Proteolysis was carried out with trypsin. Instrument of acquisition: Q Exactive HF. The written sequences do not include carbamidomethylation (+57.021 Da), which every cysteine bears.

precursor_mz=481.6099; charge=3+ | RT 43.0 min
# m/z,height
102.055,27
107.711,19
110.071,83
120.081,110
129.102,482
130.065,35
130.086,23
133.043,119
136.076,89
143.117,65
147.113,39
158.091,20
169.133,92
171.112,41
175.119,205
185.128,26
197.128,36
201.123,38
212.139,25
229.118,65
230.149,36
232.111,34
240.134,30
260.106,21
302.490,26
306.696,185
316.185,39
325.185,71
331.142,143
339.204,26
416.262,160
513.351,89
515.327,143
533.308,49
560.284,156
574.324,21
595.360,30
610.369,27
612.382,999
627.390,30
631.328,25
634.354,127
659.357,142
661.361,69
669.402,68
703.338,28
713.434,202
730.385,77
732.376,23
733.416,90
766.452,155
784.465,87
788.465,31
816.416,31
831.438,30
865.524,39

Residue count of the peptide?
Peptide length = 13 residues.

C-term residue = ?
Residue: arginine (R).

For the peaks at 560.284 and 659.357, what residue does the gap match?
Peak-to-peak difference 99.073; matches valine (V), residue mass 99.068.

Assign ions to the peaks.
immonium C(cam) at 133.04, int GL-CO at 143.12, y1-NH3+ at 158.09, int PV-CO at 169.13, int GL at 171.11, y1+ at 175.12, int PV at 197.13, b2-H2O+ at 212.14, b2+ at 230.15, int CV-CO at 232.11, int CV at 260.11, y5++ at 306.70, int PVQ at 325.19, int GLC at 331.14, y3+ at 416.26, y4+ at 515.33, b5+ at 560.28, y5-NH3+ at 595.36, y5+ at 612.38, b6+ at 659.36, y6+ at 713.43, b7+ at 730.39, y7-H2O+ at 766.45, y7+ at 784.47, b8+ at 831.44, y8-H2O+ at 865.52

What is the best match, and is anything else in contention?
TKGLCVATPVQLR 98%

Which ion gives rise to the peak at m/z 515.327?
The ion y4+ accounts for m/z 515.327: the last 4 residues (VQLR), charge 1+.

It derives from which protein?
Complement C4-A (C4A, P0C0L4), residues 816 to 828; number of other genes with the same peptide: 1.

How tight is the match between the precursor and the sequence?
m/z (calc) = 481.6098; error = +0.2 ppm.

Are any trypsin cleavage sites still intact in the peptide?
Missed after K2; count 1.